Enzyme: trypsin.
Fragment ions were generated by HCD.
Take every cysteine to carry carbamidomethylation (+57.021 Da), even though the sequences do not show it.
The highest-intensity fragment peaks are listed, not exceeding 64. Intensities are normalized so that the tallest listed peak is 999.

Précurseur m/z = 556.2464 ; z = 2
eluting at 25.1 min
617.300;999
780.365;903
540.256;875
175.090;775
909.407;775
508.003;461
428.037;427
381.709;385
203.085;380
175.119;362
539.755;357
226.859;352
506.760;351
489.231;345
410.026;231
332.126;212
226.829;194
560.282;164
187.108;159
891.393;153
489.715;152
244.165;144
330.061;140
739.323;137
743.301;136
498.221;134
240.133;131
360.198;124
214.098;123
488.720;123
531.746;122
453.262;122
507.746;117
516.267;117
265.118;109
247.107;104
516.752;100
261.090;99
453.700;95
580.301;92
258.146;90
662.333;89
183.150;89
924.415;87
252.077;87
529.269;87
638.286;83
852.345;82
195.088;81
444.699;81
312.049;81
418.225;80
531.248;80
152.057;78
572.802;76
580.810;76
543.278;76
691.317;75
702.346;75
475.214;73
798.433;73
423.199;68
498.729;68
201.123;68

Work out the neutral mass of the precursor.
From (m/z − 1.00728) × 2 we get 1110.478 Da.

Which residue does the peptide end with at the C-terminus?
It is arginine (R).

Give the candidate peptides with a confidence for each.
- AMEYGAENAR: confident

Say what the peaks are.
- y6, 617.30
- y7, 780.37
- a2, 175.09
- y8, 909.41
- b2, 203.09
- y1, 175.12
- b3, 332.13
- y5, 560.28
- y8-H2O, 891.39
- y3, 360.20

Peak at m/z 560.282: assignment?
Peak m/z 560.282 -> y5: the last 5 residues (AENAR), charge 1+.

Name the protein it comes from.
Argininosuccinate synthase (argG, Q8X9M0), residues 60 to 69.

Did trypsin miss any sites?
Missed cleavages: none.